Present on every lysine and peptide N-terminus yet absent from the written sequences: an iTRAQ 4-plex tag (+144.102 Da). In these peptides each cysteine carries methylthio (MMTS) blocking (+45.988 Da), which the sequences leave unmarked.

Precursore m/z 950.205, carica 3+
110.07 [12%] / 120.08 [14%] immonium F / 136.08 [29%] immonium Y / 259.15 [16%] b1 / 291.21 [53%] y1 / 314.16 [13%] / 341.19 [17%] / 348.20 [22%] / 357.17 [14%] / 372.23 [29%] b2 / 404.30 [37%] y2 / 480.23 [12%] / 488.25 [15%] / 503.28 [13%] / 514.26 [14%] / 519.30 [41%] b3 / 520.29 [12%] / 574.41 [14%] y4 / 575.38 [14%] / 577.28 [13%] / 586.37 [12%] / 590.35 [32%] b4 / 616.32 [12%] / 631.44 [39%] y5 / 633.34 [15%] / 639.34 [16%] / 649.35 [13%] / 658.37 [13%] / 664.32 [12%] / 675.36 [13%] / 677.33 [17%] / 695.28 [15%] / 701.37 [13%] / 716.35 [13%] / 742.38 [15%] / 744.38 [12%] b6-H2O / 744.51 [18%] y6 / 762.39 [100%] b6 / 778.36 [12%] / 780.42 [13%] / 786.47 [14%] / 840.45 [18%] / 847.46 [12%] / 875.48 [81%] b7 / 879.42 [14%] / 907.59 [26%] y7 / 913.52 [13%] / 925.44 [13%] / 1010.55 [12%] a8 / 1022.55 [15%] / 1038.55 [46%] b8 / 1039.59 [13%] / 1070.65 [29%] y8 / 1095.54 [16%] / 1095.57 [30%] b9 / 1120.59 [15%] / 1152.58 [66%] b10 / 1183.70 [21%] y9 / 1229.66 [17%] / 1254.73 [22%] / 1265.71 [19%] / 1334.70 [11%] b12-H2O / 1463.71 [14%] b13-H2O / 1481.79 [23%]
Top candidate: NIFAGDLYGGLSEIALYYIGGIIK 0.99
Modified residues: only the fixed ones; Chemical formula: C130[13C]6H210N28[15N]2O36; Calculated monoisotopic mass: 2847.5666 Da; Bond coverage: 17 of 23; Protein match: Glutamine synthetase (glnA, P07804); Taxon: Acidithiobacillus ferrooxidans

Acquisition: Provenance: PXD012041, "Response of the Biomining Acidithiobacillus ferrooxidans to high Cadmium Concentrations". Biological source: Acidithiobacillus ferrooxidans ATCC 53993. Recorded for this sample: strain: ATCC 53993; material: cells; itraq mix: control (114), adapted to 100 mM CdSO4 (115), 60 min shock in 75 mM CdSO4 (116). The digesting enzyme was trypsin. Run on TripleTOF 5600.